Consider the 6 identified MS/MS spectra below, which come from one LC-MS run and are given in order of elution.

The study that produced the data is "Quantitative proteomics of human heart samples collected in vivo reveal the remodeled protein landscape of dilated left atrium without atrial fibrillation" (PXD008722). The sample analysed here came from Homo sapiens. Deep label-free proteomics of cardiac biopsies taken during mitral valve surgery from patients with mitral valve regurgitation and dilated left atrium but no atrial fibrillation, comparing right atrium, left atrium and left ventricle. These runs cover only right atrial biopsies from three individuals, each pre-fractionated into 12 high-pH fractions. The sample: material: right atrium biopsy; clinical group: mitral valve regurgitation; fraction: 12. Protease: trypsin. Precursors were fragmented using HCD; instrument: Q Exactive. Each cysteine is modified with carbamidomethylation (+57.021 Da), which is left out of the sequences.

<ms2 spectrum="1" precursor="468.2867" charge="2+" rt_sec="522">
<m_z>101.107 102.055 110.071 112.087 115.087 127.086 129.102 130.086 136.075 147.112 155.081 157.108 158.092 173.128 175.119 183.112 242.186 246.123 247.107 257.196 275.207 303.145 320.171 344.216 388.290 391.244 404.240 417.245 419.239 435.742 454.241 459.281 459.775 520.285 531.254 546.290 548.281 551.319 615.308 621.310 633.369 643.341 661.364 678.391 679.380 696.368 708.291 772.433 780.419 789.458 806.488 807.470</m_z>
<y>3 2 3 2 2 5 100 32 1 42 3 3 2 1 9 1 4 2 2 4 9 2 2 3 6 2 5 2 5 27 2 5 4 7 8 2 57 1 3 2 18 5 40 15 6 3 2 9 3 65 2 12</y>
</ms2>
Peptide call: RYVELKK
Posterior probability: 0.99
Error: -1.2 ppm | Cleavages seen: 5 of 6 | Protein's organism: Homo sapiens
Annotation: 129.102 -> y1-H2O, 789.458 -> b6, 548.281 -> b4, 147.112 -> y1, 661.364 -> b5, 130.086 -> y1-NH3, 633.369 -> a5, 275.207 -> y2, 772.433 -> b6-NH3, 531.254 -> b4-NH3, 520.285 -> a4, 388.290 -> y3, 419.239 -> b3, 459.281 -> parent-H2O^2, 459.775 -> parent-NH3^2, 257.196 -> y2-H2O, 242.186 -> int LK, 101.107 -> Imm-K, 102.055 -> Imm-E, 112.087 -> Imm-R-NH3, 303.145 -> b2-NH3, 391.244 -> a3, 320.171 -> b2, 136.075 -> Imm-Y

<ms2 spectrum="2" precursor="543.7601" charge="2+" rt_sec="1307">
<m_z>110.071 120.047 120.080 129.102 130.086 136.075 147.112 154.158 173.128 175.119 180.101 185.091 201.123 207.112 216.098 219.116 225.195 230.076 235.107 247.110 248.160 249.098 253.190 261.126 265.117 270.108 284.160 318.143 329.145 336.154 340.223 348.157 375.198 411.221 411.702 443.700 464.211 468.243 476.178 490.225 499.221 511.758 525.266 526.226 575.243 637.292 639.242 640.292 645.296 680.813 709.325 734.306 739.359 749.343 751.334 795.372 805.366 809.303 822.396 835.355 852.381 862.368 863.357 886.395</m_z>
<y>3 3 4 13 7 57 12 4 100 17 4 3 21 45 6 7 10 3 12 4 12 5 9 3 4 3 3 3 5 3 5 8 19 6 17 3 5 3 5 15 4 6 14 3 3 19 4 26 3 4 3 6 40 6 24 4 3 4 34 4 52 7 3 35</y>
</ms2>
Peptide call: SLM(+15.99)VDNYTK
Posterior probability: 0.99
Error: -0.6 ppm | Cleavages seen: 7 of 8 | Protein's organism: Homo sapiens
Annotation: 173.128 -> a2, 136.075 -> Imm-Y, 739.359 -> y6, 886.395 -> y7, 822.396 -> y7-CH4SO, 640.292 -> y5, 201.123 -> b2, 411.702 -> y7-CH4SO^2, 525.266 -> y4, 129.102 -> y1-H2O, 147.112 -> y1, 248.160 -> y2, 348.157 -> b3, 130.086 -> y1-NH3, 219.116 -> int M(+15.99)V-CO, 511.758 -> parent-CH4SO^2, 411.221 -> y3, 329.145 -> int VDN, 476.178 -> int M(+15.99)VDN, 247.110 -> int M(+15.99)V, 265.117 -> int YT, 284.160 -> b3-CH4SO, 443.700 -> y7^2, 230.076 -> int DN, 261.126 -> int LM(+15.99)

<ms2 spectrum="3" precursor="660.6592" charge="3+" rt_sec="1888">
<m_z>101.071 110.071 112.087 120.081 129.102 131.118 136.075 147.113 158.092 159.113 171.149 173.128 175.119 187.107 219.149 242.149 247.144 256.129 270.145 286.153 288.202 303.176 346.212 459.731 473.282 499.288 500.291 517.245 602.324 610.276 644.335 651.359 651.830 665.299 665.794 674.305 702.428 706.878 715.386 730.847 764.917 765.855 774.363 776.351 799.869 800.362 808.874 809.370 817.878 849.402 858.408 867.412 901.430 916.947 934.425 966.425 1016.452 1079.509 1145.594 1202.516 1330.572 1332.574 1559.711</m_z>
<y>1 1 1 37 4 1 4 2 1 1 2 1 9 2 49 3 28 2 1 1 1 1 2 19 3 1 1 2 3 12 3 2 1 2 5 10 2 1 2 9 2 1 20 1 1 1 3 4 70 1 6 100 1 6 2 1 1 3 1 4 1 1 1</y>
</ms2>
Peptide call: FVVSSLQGEDCREAVQR
Posterior probability: 0.99
Error: +1.4 ppm | Cleavages seen: 13 of 16 | Protein's organism: Homo sapiens
Annotation: 867.412 -> y15^2, 817.878 -> y14^2, 219.149 -> a2, 120.081 -> Imm-F, 247.144 -> b2, 774.363 -> y13^2, 459.731 -> y7^2, 610.276 -> y10^2, 674.305 -> y11^2, 730.847 -> y12^2, 175.119 -> y1, 916.947 -> y16^2, 858.408 -> y15-H2O^2, 665.794 -> y11-NH3^2, 809.370 -> y14-NH3^2, 1202.516 -> y10-NH3, 473.282 -> y4, 808.874 -> y14-H2O^2, 602.324 -> y5, 242.149 -> int LQ, 517.245 -> y8^2, 187.107 -> int VS, 346.212 -> b3, 665.299 -> y11-H2O^2, 159.113 -> int VS-CO, 765.855 -> y13-NH3^2, 101.071 -> Imm-Q, 158.092 -> y1-NH3, 1330.572 -> y11-NH3, 286.153 -> y2-NH3, 112.087 -> Imm-R-NH3, 901.430 -> y7-NH3, 303.176 -> y2, 1016.452 -> y8-NH3

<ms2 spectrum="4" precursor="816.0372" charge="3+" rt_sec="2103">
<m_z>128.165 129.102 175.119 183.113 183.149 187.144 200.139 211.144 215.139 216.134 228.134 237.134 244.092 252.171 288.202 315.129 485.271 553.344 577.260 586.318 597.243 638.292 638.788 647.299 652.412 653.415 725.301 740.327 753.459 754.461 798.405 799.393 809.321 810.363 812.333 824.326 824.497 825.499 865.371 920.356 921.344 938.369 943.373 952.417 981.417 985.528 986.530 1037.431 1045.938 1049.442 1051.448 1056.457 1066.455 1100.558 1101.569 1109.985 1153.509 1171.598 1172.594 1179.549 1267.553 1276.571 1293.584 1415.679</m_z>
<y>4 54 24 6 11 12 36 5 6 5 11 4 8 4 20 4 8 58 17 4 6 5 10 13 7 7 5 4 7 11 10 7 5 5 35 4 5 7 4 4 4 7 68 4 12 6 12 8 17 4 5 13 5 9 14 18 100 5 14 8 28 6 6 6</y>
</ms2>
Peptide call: NLKETMCSSKNPIMSQCFDR
Posterior probability: 0.99
Error: -0.5 ppm | Cleavages seen: 14 of 19 | Protein's organism: Homo sapiens
Annotation: 1153.509 -> y9, 943.373 -> y7, 200.139 -> a2, 812.333 -> y6, 1267.553 -> y10, 175.119 -> y1, 1109.985 -> y18^2, 577.260 -> y9^2, 1045.938 -> y17^2, 647.299 -> b11^2, 1056.457 -> y8, 981.417 -> y16^2, 183.149 -> int PI-CO, 228.134 -> b2, 638.788 -> b11-NH3^2, 1179.549 -> b10, 1037.431 -> y17-NH3^2, 485.271 -> b4, 597.243 -> y4, 1276.571 -> b11-NH3, 1293.584 -> b11, 1051.448 -> b9, 638.292 -> b11-H2O^2, 211.144 -> int PI, 725.301 -> y5, 810.363 -> parent-NH3^3, 216.134 -> int SK, 586.318 -> b5, 740.327 -> y18^3, 865.371 -> y14^2

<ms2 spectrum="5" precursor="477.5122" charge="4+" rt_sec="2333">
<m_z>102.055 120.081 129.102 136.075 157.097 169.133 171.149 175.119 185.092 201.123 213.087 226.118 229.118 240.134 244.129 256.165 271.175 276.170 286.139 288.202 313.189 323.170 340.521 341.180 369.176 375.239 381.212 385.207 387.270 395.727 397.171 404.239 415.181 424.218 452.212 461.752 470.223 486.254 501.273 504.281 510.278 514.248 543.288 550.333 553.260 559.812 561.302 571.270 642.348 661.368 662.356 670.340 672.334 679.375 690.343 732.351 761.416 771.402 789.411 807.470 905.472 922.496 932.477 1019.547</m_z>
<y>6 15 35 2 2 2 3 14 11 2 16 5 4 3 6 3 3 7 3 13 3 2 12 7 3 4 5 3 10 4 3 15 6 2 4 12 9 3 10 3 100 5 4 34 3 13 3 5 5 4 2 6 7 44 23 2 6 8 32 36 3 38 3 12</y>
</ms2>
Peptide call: FKVEEGVVPDKEYVLR
Posterior probability: 0.98
Error: -0.2 ppm | Cleavages seen: 13 of 15 | Protein's organism: Homo sapiens
Annotation: 510.278 -> y8^2, 679.375 -> y5, 922.496 -> y7, 807.470 -> y6, 129.102 -> int GV-CO, 550.333 -> y4, 789.411 -> b7, 690.343 -> b6, 213.087 -> int PD, 404.239 -> y6^2, 120.081 -> Imm-F, 175.119 -> y1, 559.812 -> y9^2, 288.202 -> y2, 1019.547 -> y8, 461.752 -> y7^2, 340.521 -> y8^3, 185.092 -> int PD-CO, 501.273 -> y8-H2O^2, 387.270 -> y3, 470.223 -> int PDKE, 771.402 -> b7-H2O, 672.334 -> b6-H2O, 341.180 -> int PDK, 276.170 -> b2, 415.181 -> int VEEG, 102.055 -> Imm-E, 761.416 -> a7, 244.129 -> b4-NH3^2, 375.239 -> b3, 395.727 -> y6-NH3^2, 229.118 -> int VE, 661.368 -> y5-H2O, 486.254 -> int KVEE, 504.281 -> b4, 256.165 -> int GVV, 271.175 -> y2-NH3, 385.207 -> int EGVV, 286.139 -> int EGV, 905.472 -> y7-NH3, 201.123 -> int VE-CO, 136.075 -> Imm-Y, 662.356 -> y5-NH3, 732.351 -> int PDKEYV, 157.097 -> int GV

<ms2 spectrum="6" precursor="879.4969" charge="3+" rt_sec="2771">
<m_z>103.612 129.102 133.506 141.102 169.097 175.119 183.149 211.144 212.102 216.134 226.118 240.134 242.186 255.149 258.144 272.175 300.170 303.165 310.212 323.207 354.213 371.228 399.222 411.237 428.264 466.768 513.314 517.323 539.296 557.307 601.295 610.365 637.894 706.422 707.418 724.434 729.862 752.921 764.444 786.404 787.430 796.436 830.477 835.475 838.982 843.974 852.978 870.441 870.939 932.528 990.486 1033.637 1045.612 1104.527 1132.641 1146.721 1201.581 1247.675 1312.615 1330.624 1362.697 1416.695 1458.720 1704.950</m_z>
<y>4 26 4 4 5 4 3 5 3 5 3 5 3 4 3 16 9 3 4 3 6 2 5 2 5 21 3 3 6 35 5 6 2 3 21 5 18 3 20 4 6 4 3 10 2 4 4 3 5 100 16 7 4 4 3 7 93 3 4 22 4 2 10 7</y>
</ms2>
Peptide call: SKSPPKVPIVIQDDSLPAGPPPQIR
Posterior probability: 0.99
Error: -0.3 ppm | Cleavages seen: 16 of 24 | Protein's organism: Homo sapiens
Annotation: 932.528 -> y9, 707.418 -> y6, 466.768 -> y9^2, 764.444 -> y7, 835.475 -> y8, 1033.637 -> b10, 1704.950 -> b16, 1146.721 -> b11, 354.213 -> y6^2, 787.430 -> b15-H2O^2, 610.365 -> y5, 216.134 -> b2, 169.097 -> int PA, 724.434 -> b7, 240.134 -> b5-H2O^2, 211.144 -> int PI, 796.436 -> b15^2, 1362.697 -> y13, 175.119 -> y1, 141.102 -> int PA-CO, 843.974 -> b16-H2O^2, 852.978 -> b16^2, 1045.612 -> y10, 310.212 -> int VPI, 183.149 -> int PI-CO, 226.118 -> int PQ, 1132.641 -> y11, 323.207 -> int PPK, 706.422 -> b7-H2O, 513.314 -> y4, 303.165 -> b3, 1247.675 -> y12, 517.323 -> b10^2, 752.921 -> b14^2, 637.894 -> b12^2
Likely interfering peptide: WLKEPNPEAEELFR [z=2] - 300.170 -> b2, 428.264 -> b3, 557.307 -> b4, 990.486 -> y8, 1104.527 -> y9, 1201.581 -> y10, 1330.624 -> y11, 1458.720 -> y12